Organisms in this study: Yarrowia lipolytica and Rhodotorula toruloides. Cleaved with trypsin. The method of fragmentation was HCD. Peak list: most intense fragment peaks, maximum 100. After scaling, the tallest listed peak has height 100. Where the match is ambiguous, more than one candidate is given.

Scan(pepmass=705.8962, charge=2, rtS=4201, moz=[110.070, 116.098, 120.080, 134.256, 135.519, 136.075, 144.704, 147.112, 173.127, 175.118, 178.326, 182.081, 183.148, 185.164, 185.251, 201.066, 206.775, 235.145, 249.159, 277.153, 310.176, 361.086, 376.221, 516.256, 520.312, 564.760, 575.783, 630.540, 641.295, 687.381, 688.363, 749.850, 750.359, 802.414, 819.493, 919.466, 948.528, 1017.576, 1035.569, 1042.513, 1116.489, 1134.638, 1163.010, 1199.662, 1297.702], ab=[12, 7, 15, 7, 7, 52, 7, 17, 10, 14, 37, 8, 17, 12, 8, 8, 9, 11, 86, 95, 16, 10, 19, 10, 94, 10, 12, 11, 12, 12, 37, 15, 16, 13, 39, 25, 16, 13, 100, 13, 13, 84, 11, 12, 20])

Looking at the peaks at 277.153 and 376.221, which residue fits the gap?
Gap of 99.068 observed, consistent with residue mass 99.068 for valine (V).

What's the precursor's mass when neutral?
Take the m/z, subtract 1.00728, multiply what remains by 2, and you get 1409.778 Da.

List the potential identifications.
IYVSESVIPIYK (99%)

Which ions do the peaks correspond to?
immonium Y 136.075; y1 147.112; a2 249.159; b2 277.153; y2 310.176; b3 376.221; y4 520.312; y7 819.493; y8 948.528; y9 1035.569; y10 1134.638; y11 1297.702

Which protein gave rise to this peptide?
pyridoxal kinase (FGENESH: predicted gene_6.61, A0A0K3CED8, Rhodotorula toruloides), residues 127 to 138 (other genes whose proteins hold it: 3).

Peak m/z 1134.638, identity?
Peak m/z 1134.638 -> y10: the last 10 residues (VSESVIPIYK), charge 1+.

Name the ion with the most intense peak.
The ion y9 accounts for m/z 1035.569: the last 9 residues (SESVIPIYK), charge 1+.

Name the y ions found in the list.
y1, y2, y4, y7, y8, y9, y10 and y11.